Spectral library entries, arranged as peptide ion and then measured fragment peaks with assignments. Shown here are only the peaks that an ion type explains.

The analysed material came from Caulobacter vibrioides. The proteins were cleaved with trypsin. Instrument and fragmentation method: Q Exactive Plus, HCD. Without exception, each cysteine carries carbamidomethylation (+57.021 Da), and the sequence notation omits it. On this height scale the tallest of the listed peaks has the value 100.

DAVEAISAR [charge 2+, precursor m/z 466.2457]
(745.420 13.2) [y7] | (646.351 65.6) [y6] | (628.341 6.2) [y6-H2O] |
(517.309 48.8) [y5] | (446.272 19.6) [y4] | (415.185 2.2) [b4] |
(333.188 16.1) [y3] | (316.161 6.1) [y3-NH3] | (300.155 5.6) [int AVE] |
(286.140 12.8) [b3] | (268.129 1.6) [b3-H2O] | (258.145 4.7) [a3] |
(246.156 3.9) [y2] | (229.117 17.8) [int VE] | (201.123 26.2) [int IS] |
(201.087 2.4) [int EA] | (187.071 57.3) [b2] | (183.113 1.7) [int IS-H2O] |
(175.119 14.7) [y1] | (171.112 3.4) [int AV] | (159.076 38.7) [a2] |
(158.093 3.3) [y1-NH3] | (143.118 4.4) [int AV-CO] | (112.087 1.4) [immonium R-NH3] |
(102.055 2.7) [immonium E] | (88.040 5.3) [a1] | (86.097 13.5) [immonium L/I] |
(84.045 1.2) [immonium E-H2O] | (72.082 100.0) [immonium V]
Conf.: 99%